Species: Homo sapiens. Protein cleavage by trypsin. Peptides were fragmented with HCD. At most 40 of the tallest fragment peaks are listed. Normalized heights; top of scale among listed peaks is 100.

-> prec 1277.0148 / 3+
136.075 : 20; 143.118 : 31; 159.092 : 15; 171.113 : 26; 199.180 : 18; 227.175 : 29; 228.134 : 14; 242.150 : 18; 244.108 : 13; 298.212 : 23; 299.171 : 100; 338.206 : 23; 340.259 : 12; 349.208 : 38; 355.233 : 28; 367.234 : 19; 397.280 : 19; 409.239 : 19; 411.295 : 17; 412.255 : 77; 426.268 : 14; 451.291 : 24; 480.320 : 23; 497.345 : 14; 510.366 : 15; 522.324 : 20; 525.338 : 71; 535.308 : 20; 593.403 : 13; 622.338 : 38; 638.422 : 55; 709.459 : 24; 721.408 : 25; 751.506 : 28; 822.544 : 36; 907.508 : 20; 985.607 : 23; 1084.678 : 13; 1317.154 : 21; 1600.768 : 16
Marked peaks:
ion	m/z
y3 +TTK	349.208
y5 +SV	535.308
y6 +S	622.338
y7 +V	721.408
y9 +SV	907.508
y15	1600.768
b2 +AV	171.113
b3 +Q	299.171
b4 +L	412.255
b5 +L	525.338
b6 +I	638.422
b7 +L	751.506
b8 +A	822.544
b9 +Y	985.607
b10 +V	1084.678
a2	143.118
a5	497.345
int(LL-CO)	199.180
int(LL)	227.175
int(VQ)	228.134
int(QL)	242.150
int(GW)	244.108
int(ILA)	298.212
int(LLI)	340.259
int(QLL)	355.233
int(LILA)	411.295
Imm-Y	136.075
Imm-W	159.092
Candidate: AVQLLILAYVIGWVFVWEKGYQETDSVVSSVTTK
Confidence: fairly confident, 90%
PTMs: none
Elemental formula: C181H278N40O51
Share of listed intensity explained: 78%
Source protein: P2X purinoceptor 4 (P2RX4, Q99571)
Position in protein: 34-67
Taxon: Homo sapiens
Measured neutral mass: 3828.023 Da